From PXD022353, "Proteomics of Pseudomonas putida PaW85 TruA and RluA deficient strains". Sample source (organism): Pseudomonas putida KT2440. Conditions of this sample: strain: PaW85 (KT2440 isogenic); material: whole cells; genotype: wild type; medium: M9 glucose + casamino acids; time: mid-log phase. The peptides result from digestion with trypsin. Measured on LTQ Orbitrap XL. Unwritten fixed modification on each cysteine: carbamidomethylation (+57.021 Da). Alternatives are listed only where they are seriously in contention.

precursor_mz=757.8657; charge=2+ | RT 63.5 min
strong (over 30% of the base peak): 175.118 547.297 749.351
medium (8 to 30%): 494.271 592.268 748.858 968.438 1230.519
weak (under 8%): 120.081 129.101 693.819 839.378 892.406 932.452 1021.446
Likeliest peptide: KRFDESEEFATR [99%]
Modified residues: none
Calculated monoisotopic mass: 1513.7161 Da
Matched intensity: 87%
Backbone bonds with an ion: 7 of 11
From protein: Arginine--tRNA ligase (argS, Q88CU1)
Position in protein: 200-211
Organism: Pseudomonas putida
Residues whose order the peaks leave open: F3-D4, S6-E7, F9-T11
Fragment matches: 120.081 = F immonium | 175.118 = y1 | 494.271 = y4 | 547.297 = b4 | 693.819 = y11++ | 748.858 = prec-H2O++ | 749.351 = prec-NH3++ | 839.378 = y7 | 892.406 = b7 | 968.438 = y8 | 1021.446 = b8 | 1230.519 = y10